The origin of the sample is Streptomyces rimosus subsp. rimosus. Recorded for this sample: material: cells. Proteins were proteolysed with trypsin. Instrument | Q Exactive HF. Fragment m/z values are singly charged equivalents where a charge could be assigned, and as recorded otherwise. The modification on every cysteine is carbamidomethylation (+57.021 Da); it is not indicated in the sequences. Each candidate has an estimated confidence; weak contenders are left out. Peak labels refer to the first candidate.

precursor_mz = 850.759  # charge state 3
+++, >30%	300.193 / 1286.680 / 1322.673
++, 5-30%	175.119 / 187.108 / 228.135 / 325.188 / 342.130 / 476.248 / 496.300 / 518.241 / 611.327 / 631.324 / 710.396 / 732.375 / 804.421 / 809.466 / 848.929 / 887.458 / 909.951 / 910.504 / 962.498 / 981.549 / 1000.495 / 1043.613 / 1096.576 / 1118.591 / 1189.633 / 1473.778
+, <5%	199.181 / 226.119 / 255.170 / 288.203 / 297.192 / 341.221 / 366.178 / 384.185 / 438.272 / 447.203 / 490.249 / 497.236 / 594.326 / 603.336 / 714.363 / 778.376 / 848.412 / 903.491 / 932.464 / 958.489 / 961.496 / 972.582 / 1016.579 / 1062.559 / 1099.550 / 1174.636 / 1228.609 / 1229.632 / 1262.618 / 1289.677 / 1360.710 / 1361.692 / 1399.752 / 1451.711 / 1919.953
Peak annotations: {"175.119": "y1", "496.300": "y4", "611.327": "y5", "710.396": "y6", "809.466": "y7", "910.504": "y8", "981.549": "y9", "1096.576": "y10", "1322.673": "y12", "1451.711": "y13", "909.951": "y18^2", "1919.953": "y19", "518.241": "b4", "631.324": "b5", "732.375": "b6", "1000.495": "b10", "1099.550": "b11", "1228.609": "b12", "714.363": "b6-18", "490.249": "a4", "300.193": "internal TVV", "342.130": "internal PED", "447.203": "internal PYW", "497.236": "internal PGGGVE"}
Proposed peptides:
#1 APYWITPGGGVEPEDATVVDALHR, very high
Theoretical neutral mass: 2549.2551 Da
Share of listed intensity explained: 40%
Bonds covered: 14 of 23
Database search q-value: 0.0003
Protein match: Nudix hydrolase domain-containing protein (SRIMR7_19435, A0ABY3Z2L2)
Taxon: Streptomyces rimosus
Residues the ladder does not order: A1-W4, P7-G10, P13-E14, A21-H23